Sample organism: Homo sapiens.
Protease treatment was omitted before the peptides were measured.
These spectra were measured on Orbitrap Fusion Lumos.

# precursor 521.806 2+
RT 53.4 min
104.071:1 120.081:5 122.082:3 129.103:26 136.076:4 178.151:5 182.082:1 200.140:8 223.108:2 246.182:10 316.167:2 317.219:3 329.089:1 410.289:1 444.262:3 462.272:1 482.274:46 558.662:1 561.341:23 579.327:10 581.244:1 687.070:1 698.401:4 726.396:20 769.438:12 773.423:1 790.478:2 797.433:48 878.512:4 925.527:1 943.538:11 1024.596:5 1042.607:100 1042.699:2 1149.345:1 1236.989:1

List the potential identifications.
RLPDPFAKV (99%)

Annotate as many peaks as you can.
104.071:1 [?] 120.081:5 [F immonium] 122.082:3 [?] 129.103:26 [?] 136.076:4 [?] 178.151:5 [?] 182.082:1 [?] 200.140:8 [int AK] 223.108:2 [?] 246.182:10 [y(2)] 316.167:2 [int PFA] 317.219:3 [y(3)] 329.089:1 [?] 410.289:1 [?] 444.262:3 [int PFAK] 462.272:1 [?] 482.274:46 [b(4)] 558.662:1 [?] 561.341:23 [y(5)] 579.327:10 [b(5)] 581.244:1 [?] 687.070:1 [?] 698.401:4 [a(6)] 726.396:20 [b(6)] 769.438:12 [a(7)] 773.423:1 [y(7)] 790.478:2 [?] 797.433:48 [b(7)] 878.512:4 [?] 925.527:1 [b(8)] 943.538:11 [?] 1024.596:5 [?] 1042.607:100 [precursor] 1042.699:2 [?] 1149.345:1 [?] 1236.989:1 [?]

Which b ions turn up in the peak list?
b4, b5, b6, b7 and b8.

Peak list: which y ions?
y2, y3, y5 and y7.